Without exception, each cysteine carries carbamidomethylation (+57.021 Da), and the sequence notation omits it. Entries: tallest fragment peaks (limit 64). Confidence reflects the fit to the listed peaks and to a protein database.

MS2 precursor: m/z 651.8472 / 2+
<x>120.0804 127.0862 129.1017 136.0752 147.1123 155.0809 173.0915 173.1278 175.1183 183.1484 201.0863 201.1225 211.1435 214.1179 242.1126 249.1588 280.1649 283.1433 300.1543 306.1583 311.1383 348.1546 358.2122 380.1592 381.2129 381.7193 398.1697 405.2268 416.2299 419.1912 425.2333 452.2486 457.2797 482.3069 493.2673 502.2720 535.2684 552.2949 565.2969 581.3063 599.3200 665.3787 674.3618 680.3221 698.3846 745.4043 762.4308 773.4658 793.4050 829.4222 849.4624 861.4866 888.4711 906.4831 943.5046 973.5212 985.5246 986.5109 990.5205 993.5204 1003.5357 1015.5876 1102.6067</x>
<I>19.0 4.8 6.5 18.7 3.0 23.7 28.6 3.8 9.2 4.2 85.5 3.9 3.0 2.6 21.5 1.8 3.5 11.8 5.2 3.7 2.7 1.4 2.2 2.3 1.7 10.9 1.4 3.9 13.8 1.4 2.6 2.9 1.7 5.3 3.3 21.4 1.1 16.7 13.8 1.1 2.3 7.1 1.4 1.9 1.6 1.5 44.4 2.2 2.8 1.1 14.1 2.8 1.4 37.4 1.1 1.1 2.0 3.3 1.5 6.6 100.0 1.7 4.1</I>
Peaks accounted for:
175.12 → y1 +R
306.16 → y2 +M
405.23 → y3 +V
552.29 → y4 +F
665.38 → y5 +I
762.43 → y6 +P
381.72 → y6(2+)
849.46 → y7 +S
425.23 → y7(2+)
906.48 → y8 +G
1003.54 → y9 +P
502.27 → y9(2+)
1102.61 → y10 +V
201.09 → b2 +AE
300.15 → b3 +V
535.27 → y4-NH3
745.40 → y6-NH3
416.23 → y7-H2O(2+)
888.47 → y8-H2O
985.52 → y9-H2O
986.51 → y9-NH3
493.27 → y9-H2O(2+)
173.09 → a2
127.09 → PG-CO internal
155.08 → PG internal
183.15 → PI-CO internal
211.14 → PI internal
242.11 → PGS internal
358.21 → PIF internal
452.25 → PGSPI internal
457.28 → PIFV internal
599.32 → PGSPIF internal
120.08 → immonium F
Possible peptides: {"AEVPGSPIFVMR": 0.99}
Calculated mass: 1301.6802 Da; Backbone bonds with an ion: 10 of 11; Cleavage: one end was not made by the enzyme; Order not shown by the fragments: A1-E2

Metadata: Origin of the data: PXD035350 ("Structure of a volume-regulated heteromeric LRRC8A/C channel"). Species listed for the study: Homo sapiens and Mus musculus. The proteins underwent trypsin digestion. Spectra from Orbitrap Exploris 480.